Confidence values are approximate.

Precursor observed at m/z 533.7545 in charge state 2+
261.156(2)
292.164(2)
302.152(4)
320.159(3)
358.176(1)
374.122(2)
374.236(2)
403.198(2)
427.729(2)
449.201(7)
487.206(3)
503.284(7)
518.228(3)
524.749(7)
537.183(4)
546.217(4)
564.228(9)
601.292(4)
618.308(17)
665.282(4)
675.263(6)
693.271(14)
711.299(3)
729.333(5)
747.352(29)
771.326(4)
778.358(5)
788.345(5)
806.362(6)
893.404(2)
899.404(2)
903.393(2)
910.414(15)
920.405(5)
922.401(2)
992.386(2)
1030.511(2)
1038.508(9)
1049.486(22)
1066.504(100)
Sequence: (fo)-KYEDEINK
Probability: 0.90
Lower-ranked matches: none close
PTMs: formylation on the N-terminus | Calculated monoisotopic mass: 1065.4979 Da | Precursor error: -3.2 ppm | Intensity explained: 80% | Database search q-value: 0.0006 | Residues the ladder does not order: none
Marked peaks:
y2: 261.156
y3: 374.236
y4: 503.284
y5: 618.308
y6: 747.352
y7: 910.414
b2: 320.159
b3: 449.201
b4: 564.228
b5: 693.271
b6: 806.362
b7: 920.405
y5-NH3: 601.292
y6-H2O: 729.333
b2-H2O: 302.152
b4-H2O: 546.217
b5-H2O: 675.263
b6-H2O: 788.345
a2: 292.164
a6: 778.358
p-H2O++: 524.749
p: 1066.504
EDEI internal: 487.206
YEDE internal: 537.183

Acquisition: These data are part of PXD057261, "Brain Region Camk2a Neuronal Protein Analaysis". The sample was taken from Mus musculus. Camk2a+ excitatory neurons in mice were labelled in vivo with a cell-type-specific BONCAT tool (mutant PheRS expressed under Camk2a-Cre), brain regions were dissected, and labelled nascent proteins were enriched and analysed by LC-MS. These runs compare cortex from a BONCAT transgenic mouse with a wild-type background control to identify labelled neuronal proteins. Sample details: extract: BONCAT-labelled protein enrichment (DBCO beads). Proteolysis: trypsin. The instrument was timsTOF Pro.